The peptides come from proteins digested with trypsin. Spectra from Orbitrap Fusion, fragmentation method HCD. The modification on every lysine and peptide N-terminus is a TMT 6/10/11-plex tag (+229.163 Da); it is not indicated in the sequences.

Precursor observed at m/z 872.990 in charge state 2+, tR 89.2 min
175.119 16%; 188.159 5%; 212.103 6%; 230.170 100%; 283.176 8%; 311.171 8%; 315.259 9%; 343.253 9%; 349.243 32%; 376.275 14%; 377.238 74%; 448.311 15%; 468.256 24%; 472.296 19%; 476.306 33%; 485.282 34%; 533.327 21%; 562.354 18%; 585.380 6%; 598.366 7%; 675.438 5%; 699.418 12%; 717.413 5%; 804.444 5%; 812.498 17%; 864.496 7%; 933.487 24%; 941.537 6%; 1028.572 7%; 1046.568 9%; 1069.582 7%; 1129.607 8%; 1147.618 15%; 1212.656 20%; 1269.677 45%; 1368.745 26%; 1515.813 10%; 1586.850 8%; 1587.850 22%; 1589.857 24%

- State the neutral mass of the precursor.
  First m/z − 1.00728, then × 2: 1743.965 Da.

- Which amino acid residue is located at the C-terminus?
  Arginine, i.e. R.

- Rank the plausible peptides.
  FVGPSSEITIPGGVR, probability 0.99

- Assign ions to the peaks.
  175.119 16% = y1; 188.159 5% = ?; 212.103 6% = int(PGG); 230.170 100% = tag ion; 283.176 8% = ?; 311.171 8% = int(PGGV); 315.259 9% = ?; 343.253 9% = ?; 349.243 32% = a1; 376.275 14% = ?; 377.238 74% = b1; 448.311 15% = a2; 468.256 24% = y5-NH3; 472.296 19% = ?; 476.306 33% = b2; 485.282 34% = y5; 533.327 21% = b3; 562.354 18% = ?; 585.380 6% = ?; 598.366 7% = y6; 675.438 5% = ?; 699.418 12% = y7; 717.413 5% = b5; 804.444 5% = b6; 812.498 17% = y8; 864.496 7% = ?; 933.487 24% = b7; 941.537 6% = y9; 1028.572 7% = y10; 1046.568 9% = b8; 1069.582 7% = ?; 1129.607 8% = b9-H2O; 1147.618 15% = b9; 1212.656 20% = y12; 1269.677 45% = y13; 1368.745 26% = y14; 1515.813 10% = ?; 1586.850 8% = ?; 1587.850 22% = ?; 1589.857 24% = ?

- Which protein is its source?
  dihydropyrimidinase (CRMP, Q8IPQ2), residues 49 to 63 (other genes whose proteins hold it: 1).